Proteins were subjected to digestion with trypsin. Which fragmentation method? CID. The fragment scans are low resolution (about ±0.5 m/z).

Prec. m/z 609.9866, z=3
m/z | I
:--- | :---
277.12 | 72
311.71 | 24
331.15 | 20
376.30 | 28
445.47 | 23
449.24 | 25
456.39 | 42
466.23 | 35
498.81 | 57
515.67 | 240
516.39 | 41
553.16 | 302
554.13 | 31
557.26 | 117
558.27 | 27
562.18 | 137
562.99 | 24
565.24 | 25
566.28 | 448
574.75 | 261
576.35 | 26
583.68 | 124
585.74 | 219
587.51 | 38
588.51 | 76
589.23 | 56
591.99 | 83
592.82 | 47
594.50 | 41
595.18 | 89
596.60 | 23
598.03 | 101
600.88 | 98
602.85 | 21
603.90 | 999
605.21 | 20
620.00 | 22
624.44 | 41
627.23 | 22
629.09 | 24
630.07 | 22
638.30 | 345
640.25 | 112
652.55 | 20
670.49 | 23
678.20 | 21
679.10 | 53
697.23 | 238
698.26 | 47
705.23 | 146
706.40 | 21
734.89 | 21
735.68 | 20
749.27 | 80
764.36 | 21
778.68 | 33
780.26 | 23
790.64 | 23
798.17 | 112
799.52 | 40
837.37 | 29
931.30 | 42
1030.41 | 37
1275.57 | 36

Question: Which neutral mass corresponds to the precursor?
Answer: Neutral mass = 3 × (m/z − 1.00728) = 1826.938 Da.

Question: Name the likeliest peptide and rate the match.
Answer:
#1 (tmt)-TWSTPEVTGSPPSPR (confidence 0.99)

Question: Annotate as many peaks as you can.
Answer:
* 603.90 = p-H2O(3+)
* 566.28 = b8(2+)
* 638.30 = b10(2+)
* 553.16 = y5
* 515.67 = b7(2+)
* 697.23 = y7
* 585.74 = b9-H2O(2+)
* 705.23 = b4
* 562.18 = y11(2+)
* 557.26 = b8-H2O(2+)
* 640.25 = y6
* 798.17 = y8
* 595.18 = b9(2+)
* 749.27 = y14(2+)
* 277.12 = y5(2+)
* 698.26 = y7 iso1
* 931.30 = b6
* 1030.41 = b7
* 1275.57 = b10
* 554.13 = y5 iso1
* 449.24 = y9(2+)
* 780.26 = y8-H2O
* 706.40 = b4 iso1
* 331.15 = b1

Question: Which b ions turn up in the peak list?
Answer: b1, b4, b6, b7, b8, b9 and b10.

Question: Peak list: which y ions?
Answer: y5, y6, y7, y8, y9, y11 and y14.